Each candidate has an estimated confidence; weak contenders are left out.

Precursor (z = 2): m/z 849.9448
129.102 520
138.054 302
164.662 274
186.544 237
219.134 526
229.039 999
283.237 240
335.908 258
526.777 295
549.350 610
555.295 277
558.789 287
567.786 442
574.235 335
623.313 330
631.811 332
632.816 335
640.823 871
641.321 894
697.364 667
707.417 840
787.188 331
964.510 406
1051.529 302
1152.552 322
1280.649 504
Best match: KAHVIGTPC[+57.0215]STQISSL
Match confidence: good
Mods: carbamidomethylation on C9
Molecular formula: C72H123N21O24S
Monoisotopic mass: 1697.8771 Da
Precursor error: -1.2 ppm
Intensity explained: 54%
Backbone bonds with an ion: 7 of 15
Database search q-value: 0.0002
From protein: Oligodendrocyte-myelin glycoprotein (OMG, P23515)
Location: 246-261
Organism: Homo sapiens
Precursor neutral mass: 1697.875 Da
Order not shown by the fragments: K1-I5, G6-T7, P8-C9, T11-Q12, S15-L16
Peaks accounted for: b12++ M+1 = 641.32 | b12++ = 640.82 | b7 = 707.42 | b13++ = 697.36 | b5 = 549.35 | y2 = 219.13 | b12 = 1280.65 | b11-H2O++ = 567.79 | b9 = 964.51 | b12-H2O++ = 631.81 | b10 = 1051.53

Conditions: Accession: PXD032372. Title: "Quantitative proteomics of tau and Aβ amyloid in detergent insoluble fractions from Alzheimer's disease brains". Sample organism: Homo sapiens. Conditions of this sample: material: frontal cortex; clinical group: Alzheimer's disease. The protease here was Lys-N. The mass spectrometer used was Orbitrap Eclipse, with HCD as the fragmentation method.